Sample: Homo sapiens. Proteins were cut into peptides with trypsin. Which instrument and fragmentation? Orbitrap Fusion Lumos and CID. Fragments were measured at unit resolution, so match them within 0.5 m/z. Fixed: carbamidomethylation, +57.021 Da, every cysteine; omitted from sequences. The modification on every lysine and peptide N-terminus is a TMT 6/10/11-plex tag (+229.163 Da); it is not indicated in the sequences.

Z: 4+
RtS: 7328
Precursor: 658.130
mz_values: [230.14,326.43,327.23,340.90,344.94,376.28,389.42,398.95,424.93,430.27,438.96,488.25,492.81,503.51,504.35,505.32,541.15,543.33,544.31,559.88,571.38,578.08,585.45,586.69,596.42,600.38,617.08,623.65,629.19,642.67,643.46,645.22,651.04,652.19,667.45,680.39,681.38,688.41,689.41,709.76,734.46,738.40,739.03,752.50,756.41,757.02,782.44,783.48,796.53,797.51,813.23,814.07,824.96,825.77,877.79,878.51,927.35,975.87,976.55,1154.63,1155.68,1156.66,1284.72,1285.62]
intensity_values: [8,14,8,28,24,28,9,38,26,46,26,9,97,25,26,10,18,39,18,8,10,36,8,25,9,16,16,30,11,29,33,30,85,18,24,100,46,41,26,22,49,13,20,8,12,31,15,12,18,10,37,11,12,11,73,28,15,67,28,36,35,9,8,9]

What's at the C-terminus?
That is lysine (K).

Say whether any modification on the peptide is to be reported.
None to report.

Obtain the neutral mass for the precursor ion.
M = (m/z − 1.00728) × 4 = 2628.491 Da.

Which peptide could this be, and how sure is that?
AELHPVELKPFQDYQK (99%)

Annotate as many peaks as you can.
mz,ion
376.28,y1
504.35,y2
667.45,y3
782.44,y4
1154.63,y7
578.08,y7^2
756.41,y8^2
813.23,y9^2
877.79,y10^2
585.45,y10^3
927.35,y11^2
975.87,y12^2
651.04,y12^3
734.46,y14^3
430.27,b2
543.33,b3
680.39,b4
340.90,b4^2
389.42,b5^2
438.96,b6^2
503.51,b7^2
559.88,b8^2
738.40,b9^2
492.81,b9^3
505.32,y2+i
544.31,b3+i
681.38,b4+i

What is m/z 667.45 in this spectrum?
The peak at m/z 667.45 belongs to y3, i.e. the last 3 residues (YQK), charge 1+.

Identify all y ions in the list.
y1, y2, y3, y4, y7, y8, y9, y10, y11, y12 and y14.